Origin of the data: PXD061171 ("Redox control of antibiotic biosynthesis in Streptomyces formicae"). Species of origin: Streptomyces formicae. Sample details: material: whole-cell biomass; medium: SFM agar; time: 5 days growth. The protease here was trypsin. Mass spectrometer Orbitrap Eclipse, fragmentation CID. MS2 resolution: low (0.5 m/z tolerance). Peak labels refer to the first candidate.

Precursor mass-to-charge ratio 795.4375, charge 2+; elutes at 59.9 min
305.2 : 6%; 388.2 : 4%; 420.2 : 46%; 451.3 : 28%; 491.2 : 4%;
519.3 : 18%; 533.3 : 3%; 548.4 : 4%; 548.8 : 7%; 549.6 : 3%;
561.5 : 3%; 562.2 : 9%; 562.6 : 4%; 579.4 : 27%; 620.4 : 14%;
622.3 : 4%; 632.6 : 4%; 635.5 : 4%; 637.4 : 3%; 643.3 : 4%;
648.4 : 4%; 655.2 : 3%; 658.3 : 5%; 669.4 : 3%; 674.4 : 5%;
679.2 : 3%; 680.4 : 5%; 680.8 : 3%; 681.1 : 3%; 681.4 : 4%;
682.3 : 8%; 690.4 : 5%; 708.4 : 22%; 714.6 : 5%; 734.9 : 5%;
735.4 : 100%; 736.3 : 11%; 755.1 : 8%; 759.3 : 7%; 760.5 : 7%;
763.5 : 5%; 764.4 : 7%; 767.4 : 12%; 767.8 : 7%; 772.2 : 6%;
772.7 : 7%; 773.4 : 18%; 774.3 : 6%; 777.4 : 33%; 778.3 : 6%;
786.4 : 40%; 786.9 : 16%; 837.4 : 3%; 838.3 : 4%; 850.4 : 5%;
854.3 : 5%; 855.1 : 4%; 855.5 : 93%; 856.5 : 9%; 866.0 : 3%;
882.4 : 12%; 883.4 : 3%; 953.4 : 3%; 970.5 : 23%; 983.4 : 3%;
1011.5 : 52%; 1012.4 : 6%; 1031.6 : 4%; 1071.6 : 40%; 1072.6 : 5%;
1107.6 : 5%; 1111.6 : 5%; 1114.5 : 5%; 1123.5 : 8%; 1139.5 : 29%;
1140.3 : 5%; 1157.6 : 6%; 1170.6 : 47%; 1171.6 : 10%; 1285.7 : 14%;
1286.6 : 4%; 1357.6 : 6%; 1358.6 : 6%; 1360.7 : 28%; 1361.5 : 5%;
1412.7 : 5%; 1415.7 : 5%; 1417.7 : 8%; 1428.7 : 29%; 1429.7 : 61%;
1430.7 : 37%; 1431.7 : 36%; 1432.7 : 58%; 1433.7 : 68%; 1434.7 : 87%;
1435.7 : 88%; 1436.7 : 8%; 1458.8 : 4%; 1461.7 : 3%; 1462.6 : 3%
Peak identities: 451.3 y1 +K(tmtpro); 579.4 y2 +Q; 708.4 y3 +E; 855.5 y4 +F; 970.5 y5 +D; 1071.6 y6 +T; 1170.6 y7 +V; 420.2 b1 +(tmtpro)-D; 519.3 b2 +V; 620.4 b3 +T; 735.4 b4 +D; 882.4 b5 +F; 1011.5 b6 +E; 1139.5 b7 +Q; 690.4 y3-H2O; 837.4 y4-H2O; 983.4 a6; 786.4 parent-H2O^2; 736.3 b4+i; 856.5 y4+i; 883.4 b5+i; 1012.4 b6+i; 1072.6 y6+i; 1140.3 b7+i; 1171.6 y7+i
Matches: {"(tmtpro)-DVTDFEQK(tmtpro)": "firm"}
Mods: a TMTpro tag on the N-terminus and a TMTpro tag on K8
Molecular formula: C58[13C]14H114N12[15N]4O23
Calculated mass: 1588.8594 Da
Error: +0.7 ppm
Bond coverage: 7 of 7
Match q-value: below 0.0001
Organism: Streptomyces formicae
Order taken from the database: none